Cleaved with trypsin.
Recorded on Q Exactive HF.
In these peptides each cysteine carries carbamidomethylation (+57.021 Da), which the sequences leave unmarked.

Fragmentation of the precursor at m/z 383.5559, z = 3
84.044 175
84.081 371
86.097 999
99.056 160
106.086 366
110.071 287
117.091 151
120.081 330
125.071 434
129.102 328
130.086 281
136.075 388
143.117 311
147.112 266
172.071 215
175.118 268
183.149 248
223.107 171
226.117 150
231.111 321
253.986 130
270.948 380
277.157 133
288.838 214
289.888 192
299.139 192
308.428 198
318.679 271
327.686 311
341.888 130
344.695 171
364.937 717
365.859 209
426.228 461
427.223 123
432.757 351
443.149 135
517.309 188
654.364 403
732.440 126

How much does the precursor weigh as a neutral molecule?
1147.646 Da = 3 × (m/z − 1.00728).

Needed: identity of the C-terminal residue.
Arginine (R).

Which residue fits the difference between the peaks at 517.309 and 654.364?
The spacing of 137.055 matches histidine (H), whose residue mass is 137.059.

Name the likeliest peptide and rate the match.
NGIPIHTQIR (high, 99%)

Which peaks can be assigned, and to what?
m/z 84.04: imm(Q-NH3)
m/z 86.10: imm(L/I)
m/z 110.07: imm(H)
m/z 172.07: b2
m/z 175.12: y1
m/z 288.84: y7+++
m/z 318.68: y5-H2O++
m/z 327.69: y5++
m/z 432.76: y7++
m/z 517.31: y4
m/z 654.36: y5